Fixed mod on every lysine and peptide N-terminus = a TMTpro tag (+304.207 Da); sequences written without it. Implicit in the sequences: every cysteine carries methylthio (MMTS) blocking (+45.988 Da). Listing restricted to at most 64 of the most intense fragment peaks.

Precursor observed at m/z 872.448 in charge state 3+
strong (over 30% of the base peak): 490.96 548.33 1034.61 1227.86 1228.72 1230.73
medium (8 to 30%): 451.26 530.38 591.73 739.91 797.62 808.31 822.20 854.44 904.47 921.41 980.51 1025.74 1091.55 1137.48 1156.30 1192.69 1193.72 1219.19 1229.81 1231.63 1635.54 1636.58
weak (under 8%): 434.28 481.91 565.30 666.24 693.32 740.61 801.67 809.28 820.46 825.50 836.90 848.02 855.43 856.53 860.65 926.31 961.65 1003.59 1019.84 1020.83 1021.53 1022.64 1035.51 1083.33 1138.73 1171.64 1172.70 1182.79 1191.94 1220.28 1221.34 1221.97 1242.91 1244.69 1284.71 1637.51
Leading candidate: EMQDLSEFCSDKPK
Confidence in the match: firm, 99%
Modifications: only the fixed ones | Formula: C94[13C]21H186N20[15N]6O35S3 | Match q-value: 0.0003 | Species: Homo sapiens | Precursor neutral mass: 2614.322 Da | Residues whose order the peaks leave open: S6-E7, S10-D11
Identified fragments: 451.26 is y1, 548.33 is y2, 490.96 is y3^2, 1182.79 is y5, 591.73 is y5^2, 666.24 is y6^2, 739.91 is y7^2, 848.02 is y9^2, 904.47 is y10^2, 1091.55 is y13^2, 565.30 is b2, 693.32 is b3, 808.31 is b4, 921.41 is b5, 1137.48 is b7, 1635.54 is b11, 1034.61 is b12^2, 530.38 is y2-H2O, 980.51 is y3 or a6, 1636.58 is b11 M+1

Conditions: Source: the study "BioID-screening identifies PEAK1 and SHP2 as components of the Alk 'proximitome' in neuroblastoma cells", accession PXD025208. The sample is from Homo sapiens. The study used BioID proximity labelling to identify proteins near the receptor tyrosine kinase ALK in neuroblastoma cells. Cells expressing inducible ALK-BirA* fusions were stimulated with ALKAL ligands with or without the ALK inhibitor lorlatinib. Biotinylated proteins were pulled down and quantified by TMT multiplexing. Recorded for this sample: strain: neuroblastoma cell line expressing inducible ALK-BirA*; material: cells; extract: streptavidin pull-down of biotinylated proteins. Protein cleavage by trypsin. The instrument in this experiment was Orbitrap Fusion Lumos; ions were fragmented by CID. Fragments were measured at unit resolution, so match them within 0.5 m/z.